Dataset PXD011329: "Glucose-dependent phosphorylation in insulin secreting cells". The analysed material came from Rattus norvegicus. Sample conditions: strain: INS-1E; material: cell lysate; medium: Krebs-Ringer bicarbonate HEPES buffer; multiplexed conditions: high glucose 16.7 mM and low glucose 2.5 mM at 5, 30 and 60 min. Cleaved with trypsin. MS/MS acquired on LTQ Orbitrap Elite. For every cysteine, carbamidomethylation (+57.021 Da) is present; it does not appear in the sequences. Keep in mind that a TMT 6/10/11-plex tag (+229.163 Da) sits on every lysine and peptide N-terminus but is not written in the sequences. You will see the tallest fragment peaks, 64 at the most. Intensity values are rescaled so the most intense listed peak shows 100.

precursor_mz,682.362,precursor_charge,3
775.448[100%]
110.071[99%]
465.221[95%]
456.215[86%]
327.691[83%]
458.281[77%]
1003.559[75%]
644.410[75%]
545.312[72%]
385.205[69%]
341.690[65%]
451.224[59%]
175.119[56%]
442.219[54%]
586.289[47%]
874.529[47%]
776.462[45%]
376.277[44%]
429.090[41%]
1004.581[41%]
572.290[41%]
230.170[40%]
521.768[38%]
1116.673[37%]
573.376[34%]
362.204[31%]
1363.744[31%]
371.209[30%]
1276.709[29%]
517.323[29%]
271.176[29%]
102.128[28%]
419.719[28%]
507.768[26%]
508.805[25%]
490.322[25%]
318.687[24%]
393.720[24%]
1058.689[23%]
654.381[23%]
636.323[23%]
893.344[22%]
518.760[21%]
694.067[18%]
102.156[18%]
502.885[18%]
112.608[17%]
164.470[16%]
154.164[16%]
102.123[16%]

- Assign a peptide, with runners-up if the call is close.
  LDSHSCLEVMAATLLR
Assignment confidence: 0.99

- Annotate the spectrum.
  y7	775.448
H immonium	110.071
b6(2+)	465.221
b6-H2O(2+)	456.215
b2	458.281
y9	1003.559
y6	644.410
b3	545.312
b5(2+)	385.205
b4(2+)	341.690
y1	175.119
b8(2+)	586.289
y8	874.529
intact tag	230.170
b7(2+)	521.768
y5	573.376
a3	517.323
y2-NH3	271.176

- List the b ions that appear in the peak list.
  b2, b3, b4, b5, b6, b7 and b8.

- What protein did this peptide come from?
  Aminopeptidase B (Rnpep, O09175), residues 80 to 95.

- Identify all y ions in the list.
  y1, y5, y6, y7, y8 and y9.